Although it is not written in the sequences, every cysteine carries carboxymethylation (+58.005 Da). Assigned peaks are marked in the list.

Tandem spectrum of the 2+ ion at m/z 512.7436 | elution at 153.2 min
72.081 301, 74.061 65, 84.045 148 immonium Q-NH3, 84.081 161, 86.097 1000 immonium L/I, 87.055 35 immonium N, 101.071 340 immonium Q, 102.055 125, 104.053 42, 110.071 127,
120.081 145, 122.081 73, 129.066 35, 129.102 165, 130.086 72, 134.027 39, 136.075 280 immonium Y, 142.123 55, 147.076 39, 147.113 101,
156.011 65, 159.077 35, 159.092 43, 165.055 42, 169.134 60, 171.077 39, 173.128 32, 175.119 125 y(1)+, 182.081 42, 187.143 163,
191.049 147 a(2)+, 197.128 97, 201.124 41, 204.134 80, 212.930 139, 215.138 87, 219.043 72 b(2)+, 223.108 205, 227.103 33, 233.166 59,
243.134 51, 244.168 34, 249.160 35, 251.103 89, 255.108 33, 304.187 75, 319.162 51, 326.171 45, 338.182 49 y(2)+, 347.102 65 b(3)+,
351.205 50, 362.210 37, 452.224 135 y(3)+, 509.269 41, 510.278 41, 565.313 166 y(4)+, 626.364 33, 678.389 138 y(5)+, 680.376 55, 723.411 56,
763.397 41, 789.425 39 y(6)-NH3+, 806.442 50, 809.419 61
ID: GCQIINYR (90%)
PTMs: only the fixed ones
Chemical formula: C43H69N13O14S
Theoretical neutral mass: 1023.4808 Da
Precursor mass error: -7.9 ppm
Share of listed intensity explained: 43%
Cleavage: one end was not made by the enzyme

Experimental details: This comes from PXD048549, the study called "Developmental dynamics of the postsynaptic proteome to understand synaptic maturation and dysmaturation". Species in the dataset: Callithrix jacchus and Mus musculus. Proteins were cut into peptides with trypsin. Mass spectrometer Q Exactive HF-X, fragmentation HCD.